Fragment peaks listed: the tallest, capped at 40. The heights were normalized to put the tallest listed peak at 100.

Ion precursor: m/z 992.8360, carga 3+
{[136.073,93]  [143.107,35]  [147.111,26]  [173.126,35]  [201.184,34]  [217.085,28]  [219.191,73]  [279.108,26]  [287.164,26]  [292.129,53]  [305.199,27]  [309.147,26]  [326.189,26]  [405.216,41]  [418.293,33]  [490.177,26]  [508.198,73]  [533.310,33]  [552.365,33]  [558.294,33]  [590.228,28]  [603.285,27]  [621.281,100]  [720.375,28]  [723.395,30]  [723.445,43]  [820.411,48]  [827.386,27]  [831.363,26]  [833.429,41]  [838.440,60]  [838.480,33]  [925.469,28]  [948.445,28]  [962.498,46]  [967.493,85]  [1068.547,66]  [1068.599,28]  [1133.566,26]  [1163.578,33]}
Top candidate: TDYQLIDISEDGFVSLLTENGNTK(itraq8)
Confidence: 50%
Peak annotations: immonium Y at 136.073, b2+ at 217.085, internal-YQL at 405.216, b4+ at 508.198, y2+ at 552.365, b5-H2O+ at 603.285, b5+ at 621.281, y4+ at 723.445, b8+ at 962.498

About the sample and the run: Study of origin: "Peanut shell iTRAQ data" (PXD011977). The sample comes from Arachis hypogaea. The sample: run type: fraction series; material: shell; extract: high-pH reversed-phase peptide fraction; itraq channels: mixed treatment conditions. Proteolytic enzyme: trypsin. Instrument of acquisition: TripleTOF 5600.